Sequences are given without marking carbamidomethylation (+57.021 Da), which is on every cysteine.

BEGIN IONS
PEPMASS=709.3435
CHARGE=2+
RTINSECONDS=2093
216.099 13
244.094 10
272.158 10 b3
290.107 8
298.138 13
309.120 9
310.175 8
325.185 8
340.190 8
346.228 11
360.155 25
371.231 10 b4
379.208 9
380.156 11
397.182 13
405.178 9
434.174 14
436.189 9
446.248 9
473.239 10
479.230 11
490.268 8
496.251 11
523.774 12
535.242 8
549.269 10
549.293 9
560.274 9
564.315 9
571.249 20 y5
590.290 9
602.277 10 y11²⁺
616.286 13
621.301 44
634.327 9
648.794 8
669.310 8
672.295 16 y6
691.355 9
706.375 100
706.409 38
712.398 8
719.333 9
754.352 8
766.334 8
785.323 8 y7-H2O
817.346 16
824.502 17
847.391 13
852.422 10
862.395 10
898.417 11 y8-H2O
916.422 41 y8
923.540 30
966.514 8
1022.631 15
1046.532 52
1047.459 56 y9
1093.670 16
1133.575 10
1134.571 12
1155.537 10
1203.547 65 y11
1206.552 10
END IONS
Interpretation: TIGVMIMTHGDDK [firm]
Elemental formula: C59H100N16O20S2 | Monoisotopic mass: 1416.6741 Da | Precursor mass error: -1.2 ppm | Explained intensity: 24% | Bond coverage: 6 of 12 | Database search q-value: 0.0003 | Precursor neutral mass: 1416.672 Da

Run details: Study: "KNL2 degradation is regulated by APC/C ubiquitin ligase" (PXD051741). The sample was obtained from Arabidopsis thaliana. Conditions of this sample: extract: IgG bead affinity purification, in-gel tryptic digest. Proteins were proteolysed with trypsin. Acquisition was done on maXis.